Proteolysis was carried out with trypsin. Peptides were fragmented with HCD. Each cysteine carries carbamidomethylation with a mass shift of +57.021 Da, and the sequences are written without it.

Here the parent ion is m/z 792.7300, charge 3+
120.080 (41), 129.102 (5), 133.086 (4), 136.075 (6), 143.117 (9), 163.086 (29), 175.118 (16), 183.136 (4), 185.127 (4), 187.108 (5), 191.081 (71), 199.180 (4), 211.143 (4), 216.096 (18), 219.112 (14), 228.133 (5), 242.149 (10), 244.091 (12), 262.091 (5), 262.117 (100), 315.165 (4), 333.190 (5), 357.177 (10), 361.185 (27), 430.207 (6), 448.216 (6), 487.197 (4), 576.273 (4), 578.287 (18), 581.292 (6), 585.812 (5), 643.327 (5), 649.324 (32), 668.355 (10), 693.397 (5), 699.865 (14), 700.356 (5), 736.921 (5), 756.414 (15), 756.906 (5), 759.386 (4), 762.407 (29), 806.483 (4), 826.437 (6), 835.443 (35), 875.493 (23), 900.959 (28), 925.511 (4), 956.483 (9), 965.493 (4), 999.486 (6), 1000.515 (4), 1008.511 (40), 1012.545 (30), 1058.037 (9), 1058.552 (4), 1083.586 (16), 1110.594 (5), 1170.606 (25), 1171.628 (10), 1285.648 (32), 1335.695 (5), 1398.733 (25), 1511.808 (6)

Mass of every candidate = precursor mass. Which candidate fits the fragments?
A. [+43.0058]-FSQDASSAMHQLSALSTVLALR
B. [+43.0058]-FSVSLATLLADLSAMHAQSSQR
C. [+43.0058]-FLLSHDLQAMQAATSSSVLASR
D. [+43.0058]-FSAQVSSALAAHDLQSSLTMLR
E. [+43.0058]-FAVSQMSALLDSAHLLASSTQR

It is E, [+43.0058]-FAVSQMSALLDSAHLLASSTQR. Count of matched b and y ions: 2 for A, 3 for B, 4 for C, 4 for D and 24 for E.

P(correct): 99%
Identified fragments: [(175.118, "y1"), (578.287, "y5"), (649.324, "y6"), (762.407, "y7"), (875.493, "y8"), (1012.545, "y9"), (1083.586, "y10"), (1170.606, "y11"), (585.812, "y11++"), (1285.648, "y12"), (643.327, "y12++"), (1398.733, "y13"), (699.865, "y13++"), (1511.808, "y14"), (756.414, "y14++"), (835.443, "y16++"), (900.959, "y17++"), (1008.511, "y19++"), (1058.037, "y20++"), (191.081, "b1"), (262.117, "b2"), (361.185, "b3"), (448.216, "b4"), (576.273, "b5"), (826.437, "y16-H2O++"), (956.483, "y18-NH3++"), (430.207, "b4-H2O"), (163.086, "a1"), (333.190, "a3"), (185.127, "internal AL"), (187.108, "internal VS"), (216.096, "internal SQ"), (315.165, "internal VSQ"), (120.080, "immonium F")]